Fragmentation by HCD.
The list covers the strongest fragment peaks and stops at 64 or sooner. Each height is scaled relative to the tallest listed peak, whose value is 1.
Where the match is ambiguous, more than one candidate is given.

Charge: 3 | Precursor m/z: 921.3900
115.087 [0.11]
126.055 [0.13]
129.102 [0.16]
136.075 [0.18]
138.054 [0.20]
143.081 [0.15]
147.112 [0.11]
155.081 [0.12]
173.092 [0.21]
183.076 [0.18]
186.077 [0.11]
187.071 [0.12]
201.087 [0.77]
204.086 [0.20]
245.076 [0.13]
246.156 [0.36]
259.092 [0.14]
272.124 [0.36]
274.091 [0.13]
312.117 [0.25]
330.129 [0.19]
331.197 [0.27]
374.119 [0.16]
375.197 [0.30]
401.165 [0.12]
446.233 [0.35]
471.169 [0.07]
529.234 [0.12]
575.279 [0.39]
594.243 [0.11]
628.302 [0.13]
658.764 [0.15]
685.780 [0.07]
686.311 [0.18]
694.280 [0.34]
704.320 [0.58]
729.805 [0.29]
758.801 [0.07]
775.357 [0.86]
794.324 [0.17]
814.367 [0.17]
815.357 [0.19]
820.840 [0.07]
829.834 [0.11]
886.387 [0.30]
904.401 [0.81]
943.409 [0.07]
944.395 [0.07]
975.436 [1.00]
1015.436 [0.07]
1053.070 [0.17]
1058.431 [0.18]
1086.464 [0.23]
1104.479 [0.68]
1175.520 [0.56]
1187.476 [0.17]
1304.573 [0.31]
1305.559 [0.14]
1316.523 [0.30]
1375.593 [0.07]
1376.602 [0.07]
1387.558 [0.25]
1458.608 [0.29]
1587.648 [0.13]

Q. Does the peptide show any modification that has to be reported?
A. No.

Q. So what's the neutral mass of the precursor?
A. (m/z − 1.00728) × 3 = 2761.148 Da.

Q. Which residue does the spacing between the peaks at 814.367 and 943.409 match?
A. The gap comes to 129.042. The residue that fits is glutamate (E), residue mass 129.043.

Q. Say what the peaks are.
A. y2 +RA (246.156), y3 +E (375.197), y4 +A (446.233), y5 +E (575.279), y6 +E (704.320), y7 +A (775.357), y8 +E (904.401), y9 +A (975.436), y10 +E (1104.479), y11 +A (1175.520), y12 +E (1304.573), y13 +A (1375.593), b5 (529.234), b6 +V (628.302), b8 +GE (814.367), b9 +E (943.409), b10 +D (1058.431), b11 +E (1187.476), b11 2+ (594.243), b12 +E (1316.523), b12 2+ (658.764), b13 +A (1387.558), b13 2+ (694.280), b14 +A (1458.608), b14 2+ (729.805), b15 +E (1587.648), b15 2+ (794.324), b16 2+ +A (829.834), y6-H2O (686.311), y8-H2O (886.387), y10-H2O (1086.464), b13-NH3 2+ (685.780), b16-H2O 2+ (820.840), internal AA-CO (115.087), internal AA (143.081), internal EA-CO (173.092), internal EA-H2O (183.076), internal GE (187.071), internal EA (201.087), internal ED (245.076), internal EE (259.092), internal EAA (272.124), internal EEA-H2O (312.117), internal EEA (330.129), internal EED (374.119), internal EEAA (401.165), y13 isotope (1376.602)

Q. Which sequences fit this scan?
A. GGEERVGEEDEEAAEAEAEAEEAERA (confidence 99%)

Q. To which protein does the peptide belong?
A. Neurosecretory protein VGF (VGF, O15240), residues 373 to 398.

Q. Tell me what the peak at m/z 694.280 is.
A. At m/z 694.280 the ion is b13 2+, which denotes the first 13 residues (GGEERVGEEDEEA), charge 2+.